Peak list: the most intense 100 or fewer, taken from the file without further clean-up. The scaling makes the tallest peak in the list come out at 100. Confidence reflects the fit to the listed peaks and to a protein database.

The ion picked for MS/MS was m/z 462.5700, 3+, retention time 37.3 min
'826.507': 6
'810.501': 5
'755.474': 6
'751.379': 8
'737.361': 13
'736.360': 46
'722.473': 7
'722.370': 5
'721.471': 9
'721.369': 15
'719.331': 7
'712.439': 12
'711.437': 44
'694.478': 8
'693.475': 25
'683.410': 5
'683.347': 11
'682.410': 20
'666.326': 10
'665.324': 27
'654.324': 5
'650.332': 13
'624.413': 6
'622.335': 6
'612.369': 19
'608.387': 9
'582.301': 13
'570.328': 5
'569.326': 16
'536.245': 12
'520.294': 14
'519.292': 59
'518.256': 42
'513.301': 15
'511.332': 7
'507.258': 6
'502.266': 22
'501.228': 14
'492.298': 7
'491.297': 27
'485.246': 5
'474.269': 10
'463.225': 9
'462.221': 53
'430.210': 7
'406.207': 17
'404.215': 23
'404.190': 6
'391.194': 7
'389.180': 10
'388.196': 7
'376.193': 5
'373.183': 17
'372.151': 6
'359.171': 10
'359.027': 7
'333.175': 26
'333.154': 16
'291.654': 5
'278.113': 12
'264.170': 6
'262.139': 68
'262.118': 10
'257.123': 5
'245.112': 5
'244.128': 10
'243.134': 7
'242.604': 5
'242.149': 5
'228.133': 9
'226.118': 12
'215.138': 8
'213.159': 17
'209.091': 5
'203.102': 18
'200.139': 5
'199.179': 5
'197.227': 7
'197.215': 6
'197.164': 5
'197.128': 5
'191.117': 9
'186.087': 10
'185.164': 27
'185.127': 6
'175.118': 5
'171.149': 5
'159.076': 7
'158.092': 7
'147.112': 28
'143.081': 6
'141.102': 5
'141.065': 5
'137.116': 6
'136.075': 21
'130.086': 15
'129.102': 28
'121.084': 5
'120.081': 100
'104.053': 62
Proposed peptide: KYNIMAFNAADK - probable, 90%
Modifications: none; Precursor mass error: +5.2 ppm; Share of listed intensity explained: 60%; Bonds covered: 9 of 11; Source protein: General transcription factor IIF subunit 1 (GTF2F1, P35269); Location: 25-36; Precursor neutral mass: 1384.688 Da; Order not shown by the fragments: K1-N3
Marked peaks:
y1 147.112
y2 262.139
y3 333.175
y4 404.215
y5 518.256
y6 665.324
y7 736.360
b3 406.207
b4 519.292
b5 650.332
b6 721.369
y1-H2O 129.102
y1-NH3 130.086
y2-H2O 244.128
y2-NH3 245.112
y5-NH3 501.228
y7-NH3 719.331
b3-H2O 388.196
b3-NH3 389.180
b4-NH3 502.266
a2 264.170
a4 491.297
a5 622.335
internal AA 143.081
internal NA-CO 158.092
internal NA 186.087
internal NI-CO 200.139
internal NI 228.133
internal NAA 257.123
internal FN 262.118
internal YN 278.113
internal AFN 333.154
internal NIM 359.171
internal NAAD 372.151
internal YNI 391.194
internal AFNA 404.190
internal NIMA 430.210
immonium M 104.053
immonium F 120.081
immonium Y 136.075
immonium F isotope 121.084
a4 isotope 492.298
b4 isotope 520.294
y6 isotope 666.326
b6 isotope 722.370
y7 isotope 737.361

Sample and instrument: The analysed material came from Homo sapiens. Experimental condition: strain: HEK293; material: cells; extract: total proteome; method: SILAC labelling; fraction: 02. The proteins had been digested by trypsin. Tandem mass spectra were obtained by HCD.